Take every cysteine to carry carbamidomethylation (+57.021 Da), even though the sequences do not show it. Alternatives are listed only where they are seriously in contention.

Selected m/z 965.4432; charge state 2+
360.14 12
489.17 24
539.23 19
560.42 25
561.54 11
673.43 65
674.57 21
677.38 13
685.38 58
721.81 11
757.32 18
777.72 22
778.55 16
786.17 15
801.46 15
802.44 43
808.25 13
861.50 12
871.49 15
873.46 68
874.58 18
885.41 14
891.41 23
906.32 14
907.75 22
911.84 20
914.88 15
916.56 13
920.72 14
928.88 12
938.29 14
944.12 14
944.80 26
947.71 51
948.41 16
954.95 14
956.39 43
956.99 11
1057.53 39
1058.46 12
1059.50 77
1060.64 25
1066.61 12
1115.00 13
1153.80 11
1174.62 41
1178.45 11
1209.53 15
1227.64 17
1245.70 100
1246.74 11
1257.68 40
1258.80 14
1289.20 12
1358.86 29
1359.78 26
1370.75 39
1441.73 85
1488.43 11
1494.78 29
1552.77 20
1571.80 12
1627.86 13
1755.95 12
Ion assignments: 360.14 [y3], 489.17 [y4], 560.42 [y5], 561.54 [y5 M+1], 673.43 [y6], 674.57 [y6 M+1], 685.38 [b6], 802.44 [y7], 808.25 [y15 2+], 871.49 [b8], 873.46 [y8], 874.58 [y8 M+1], 956.39 [precursor-H2O 2+], 1057.53 [b10], 1058.46 [b10 M+1], 1059.50 [y10], 1060.64 [y10 M+1], 1174.62 [y11], 1227.64 [y12-H2O], 1245.70 [y12], 1246.74 [y12 M+1], 1257.68 [b12], 1258.80 [b12 M+1], 1358.86 [y13], 1359.78 [y13 M+1], 1370.75 [b13], 1441.73 [b14], 1552.77 [b15-H2O], 1627.86 [b16], 1755.95 [b17]
Candidates, best first: {"DAEQQIADGEAELAEGQR": "99%"}
Modifications: none
Backbone bonds with an ion: 13 of 17
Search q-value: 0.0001
Observed mass: 1928.872 Da
Residues the ladder does not order: D1-E3, G9-E10

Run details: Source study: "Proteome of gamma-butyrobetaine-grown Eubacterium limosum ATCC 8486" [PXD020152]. organism=Eubacterium limosum. The sample: strain: ATCC 8486; genome: CP019962.1; material: cells; treatment: gamma-butyrobetaine as growth substrate; dose: 50 mM; medium: defined anaerobic low salt medium. Proteins were cut into peptides with trypsin. Analysis was carried out on Orbitrap Fusion. Fragment m/z values are accurate only to about 0.5.